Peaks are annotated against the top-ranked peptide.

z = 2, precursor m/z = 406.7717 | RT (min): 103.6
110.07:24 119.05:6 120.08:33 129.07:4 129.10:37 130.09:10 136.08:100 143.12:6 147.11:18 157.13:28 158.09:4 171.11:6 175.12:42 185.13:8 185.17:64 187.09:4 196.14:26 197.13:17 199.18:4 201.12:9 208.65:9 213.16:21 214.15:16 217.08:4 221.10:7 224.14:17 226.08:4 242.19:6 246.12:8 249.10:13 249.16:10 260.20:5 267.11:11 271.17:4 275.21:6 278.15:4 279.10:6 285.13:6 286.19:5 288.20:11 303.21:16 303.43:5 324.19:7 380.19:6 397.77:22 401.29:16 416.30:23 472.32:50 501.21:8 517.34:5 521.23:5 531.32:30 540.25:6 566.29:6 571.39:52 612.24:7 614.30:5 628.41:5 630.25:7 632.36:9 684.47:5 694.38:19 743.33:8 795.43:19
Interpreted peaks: {"y1 +R": 175.12, "y2 +L": 288.20, "y3 +L": 401.29, "y4 +A": 472.32, "y5 +V": 571.39, "y1-NH3": 158.09, "y2-NH3": 271.17, "b2-H2O": 224.14, "b3-NH3": 324.19, "a2": 214.15, "precursor-H2O++": 397.77}
Interpretation: QLVALLR (98%)
PTMs: none
Backbone bonds with an ion: 5 of 6
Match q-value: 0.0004
Neutral mass: 811.529 Da
Residues whose order the peaks leave open: Q1-L2

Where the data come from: In terms of species, the sample is from Homo sapiens. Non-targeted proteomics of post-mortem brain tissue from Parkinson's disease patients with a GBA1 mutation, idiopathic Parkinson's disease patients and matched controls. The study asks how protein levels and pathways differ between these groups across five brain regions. Experimental condition: material: brain tissue; clinical group: idiopathic Parkinson's disease. The digesting enzyme was trypsin. Mass spectrometer Q Exactive HF, fragmentation HCD.